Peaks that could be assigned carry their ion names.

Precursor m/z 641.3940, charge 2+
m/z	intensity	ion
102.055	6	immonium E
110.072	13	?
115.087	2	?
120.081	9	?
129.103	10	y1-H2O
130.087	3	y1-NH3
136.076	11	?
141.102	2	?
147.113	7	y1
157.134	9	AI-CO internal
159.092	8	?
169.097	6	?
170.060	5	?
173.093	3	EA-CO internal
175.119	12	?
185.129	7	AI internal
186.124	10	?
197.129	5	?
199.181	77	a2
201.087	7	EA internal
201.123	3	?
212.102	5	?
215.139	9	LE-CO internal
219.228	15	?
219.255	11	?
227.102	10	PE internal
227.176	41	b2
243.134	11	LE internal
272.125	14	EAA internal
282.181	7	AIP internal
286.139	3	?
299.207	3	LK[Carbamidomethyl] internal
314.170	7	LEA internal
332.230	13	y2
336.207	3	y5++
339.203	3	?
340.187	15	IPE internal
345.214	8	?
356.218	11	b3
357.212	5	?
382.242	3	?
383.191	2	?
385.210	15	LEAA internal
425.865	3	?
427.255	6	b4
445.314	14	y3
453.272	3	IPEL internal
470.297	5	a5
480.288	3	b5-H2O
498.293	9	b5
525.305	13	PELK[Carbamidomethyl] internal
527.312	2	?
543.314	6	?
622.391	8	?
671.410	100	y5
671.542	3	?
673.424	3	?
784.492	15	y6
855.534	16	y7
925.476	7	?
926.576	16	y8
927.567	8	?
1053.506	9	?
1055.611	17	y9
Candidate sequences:
* LLEAAIPELK[Carbamidomethyl]K, 90%
Theoretical neutral mass: 1280.7704 Da
Mass error: +2.4 ppm
Bond coverage: 8 of 10
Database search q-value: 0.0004
Source protein: Malate dehydrogenase, mitochondrial (Mdh2, Q9VEB1)
Location: 315-325
Order not fixed by the main ion series: P7-E8

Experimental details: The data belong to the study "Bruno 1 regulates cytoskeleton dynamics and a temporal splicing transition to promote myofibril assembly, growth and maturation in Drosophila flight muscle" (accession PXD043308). The biological source of the sample is Drosophila melanogaster. Experimental condition: material: flight muscle. The protein sample was treated with trypsin for digestion. Acquisition: HCD on Q Exactive HF.